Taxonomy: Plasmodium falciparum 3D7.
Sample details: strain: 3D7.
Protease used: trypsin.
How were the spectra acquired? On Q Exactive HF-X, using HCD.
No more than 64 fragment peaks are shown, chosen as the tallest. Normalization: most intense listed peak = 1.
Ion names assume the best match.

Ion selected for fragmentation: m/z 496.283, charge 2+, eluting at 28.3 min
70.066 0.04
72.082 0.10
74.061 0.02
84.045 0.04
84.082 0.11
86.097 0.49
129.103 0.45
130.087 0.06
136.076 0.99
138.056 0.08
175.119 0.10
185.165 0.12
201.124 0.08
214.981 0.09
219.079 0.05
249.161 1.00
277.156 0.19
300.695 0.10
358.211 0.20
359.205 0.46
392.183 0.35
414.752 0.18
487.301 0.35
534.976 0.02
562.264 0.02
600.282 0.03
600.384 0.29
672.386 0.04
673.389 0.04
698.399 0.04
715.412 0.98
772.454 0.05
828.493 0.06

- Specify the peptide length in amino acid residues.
  Peptide length = 8 residues.

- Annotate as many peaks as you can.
  249.16 is a2+, 136.08 is immonium Y, 715.41 is y6+, 86.10 is immonium L/I, 359.21 is y3+, 392.18 is b3+, 487.30 is y4+, 600.38 is y5+, 358.21 is y6++, 277.16 is b2+, 414.75 is y7++, 84.08 is immonium K-NH3, 300.70 is y5++, 175.12 is y1+, 828.49 is y7+, 70.07 is immonium P

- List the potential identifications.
  YIDIKPSR
Confidence in the match: confident, 99%

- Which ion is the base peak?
  Ion: a2+. m/z: 249.161. Corresponds to the first 2 residues (YI), charge 1+, minus CO.

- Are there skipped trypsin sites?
  Count: 0.

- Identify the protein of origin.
  Serine/arginine-rich splicing factor 4 (PF3D7_1022400, Q8IJI0), residues 40 to 47.

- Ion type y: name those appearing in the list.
  y1, y3, y4, y5, y6 and y7.